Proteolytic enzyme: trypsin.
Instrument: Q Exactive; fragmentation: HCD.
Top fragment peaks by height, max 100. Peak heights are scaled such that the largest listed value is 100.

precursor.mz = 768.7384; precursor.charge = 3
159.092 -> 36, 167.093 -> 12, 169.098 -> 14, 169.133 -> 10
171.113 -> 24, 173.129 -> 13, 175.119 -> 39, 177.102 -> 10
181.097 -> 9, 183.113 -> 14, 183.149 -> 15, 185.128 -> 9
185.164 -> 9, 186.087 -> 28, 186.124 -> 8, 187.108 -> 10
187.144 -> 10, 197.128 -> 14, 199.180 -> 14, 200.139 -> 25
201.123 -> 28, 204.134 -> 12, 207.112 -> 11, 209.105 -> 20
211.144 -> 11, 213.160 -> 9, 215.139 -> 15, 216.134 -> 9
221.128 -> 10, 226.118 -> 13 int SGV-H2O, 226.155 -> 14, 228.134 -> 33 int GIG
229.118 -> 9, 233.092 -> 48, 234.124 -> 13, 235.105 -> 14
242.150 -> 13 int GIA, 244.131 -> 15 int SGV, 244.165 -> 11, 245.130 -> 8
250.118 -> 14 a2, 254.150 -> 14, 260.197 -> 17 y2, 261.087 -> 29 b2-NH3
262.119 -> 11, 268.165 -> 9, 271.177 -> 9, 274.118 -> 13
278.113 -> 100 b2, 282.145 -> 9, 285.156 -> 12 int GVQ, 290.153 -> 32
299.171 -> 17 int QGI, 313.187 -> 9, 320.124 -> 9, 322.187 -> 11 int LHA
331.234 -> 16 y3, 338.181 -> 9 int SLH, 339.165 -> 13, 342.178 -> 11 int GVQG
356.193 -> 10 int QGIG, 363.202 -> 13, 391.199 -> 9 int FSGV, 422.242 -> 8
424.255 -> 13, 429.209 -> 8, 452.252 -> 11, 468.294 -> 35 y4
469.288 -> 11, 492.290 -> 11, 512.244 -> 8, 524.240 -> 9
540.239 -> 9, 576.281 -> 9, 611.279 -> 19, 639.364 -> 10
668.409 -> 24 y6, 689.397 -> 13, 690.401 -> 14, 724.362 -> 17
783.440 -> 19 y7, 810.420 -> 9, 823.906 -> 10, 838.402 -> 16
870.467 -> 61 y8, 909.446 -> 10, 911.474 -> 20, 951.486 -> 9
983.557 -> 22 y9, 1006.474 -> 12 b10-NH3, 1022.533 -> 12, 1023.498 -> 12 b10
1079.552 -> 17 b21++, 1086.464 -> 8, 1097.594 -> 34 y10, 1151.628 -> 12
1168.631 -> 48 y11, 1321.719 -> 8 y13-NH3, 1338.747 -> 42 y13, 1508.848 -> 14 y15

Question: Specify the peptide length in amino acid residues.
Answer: Residues: 22.

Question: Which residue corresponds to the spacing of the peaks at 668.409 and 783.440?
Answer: The observed gap, 115.031, agrees with the residue mass of aspartate (D), 115.027.

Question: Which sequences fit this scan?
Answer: YNFSGVQGIGIANLSDSLHALK
Reliability: 99%
Next best: -

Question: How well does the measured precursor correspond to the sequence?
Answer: Referenced to the computed m/z of 768.7376, the error is +1.0 ppm.